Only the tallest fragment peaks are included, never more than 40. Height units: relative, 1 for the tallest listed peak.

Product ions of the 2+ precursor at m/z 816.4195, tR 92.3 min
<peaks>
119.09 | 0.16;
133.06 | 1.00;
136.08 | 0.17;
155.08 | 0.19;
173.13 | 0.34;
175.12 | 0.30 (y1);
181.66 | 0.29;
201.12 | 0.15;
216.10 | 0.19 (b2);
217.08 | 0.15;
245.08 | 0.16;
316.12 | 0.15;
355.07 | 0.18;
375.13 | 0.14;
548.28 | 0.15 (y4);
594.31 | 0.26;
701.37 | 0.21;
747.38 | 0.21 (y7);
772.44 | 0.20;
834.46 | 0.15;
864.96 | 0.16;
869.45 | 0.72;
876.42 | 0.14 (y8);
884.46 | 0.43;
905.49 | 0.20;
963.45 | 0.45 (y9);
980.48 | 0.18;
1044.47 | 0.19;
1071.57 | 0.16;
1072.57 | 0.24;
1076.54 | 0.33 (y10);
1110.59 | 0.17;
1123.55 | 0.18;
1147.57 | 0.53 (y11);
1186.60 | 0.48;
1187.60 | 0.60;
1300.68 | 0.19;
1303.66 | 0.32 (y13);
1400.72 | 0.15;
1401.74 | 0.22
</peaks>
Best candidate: NTIGVAISEAGAPFER
Assignment confidence: near certain, 99%
Could also be: none in contention
Modifications: none | Chemical formula: C71H114N20O24 | Share of listed intensity explained: 24% | Backbone bonds with an ion: 9 of 15 | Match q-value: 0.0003 | Protein: Uncharacterized protein Rv1502 (Rv1502, P9WLW7) | Order not fixed by the main ion series: N1-T2, G4-V5, A10-A12, P13-E15

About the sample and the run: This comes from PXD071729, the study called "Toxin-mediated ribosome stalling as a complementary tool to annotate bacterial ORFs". The origin of the sample is Mycobacterium tuberculosis H37Rv. Digestion enzyme: trypsin. Instrument = Orbitrap Eclipse.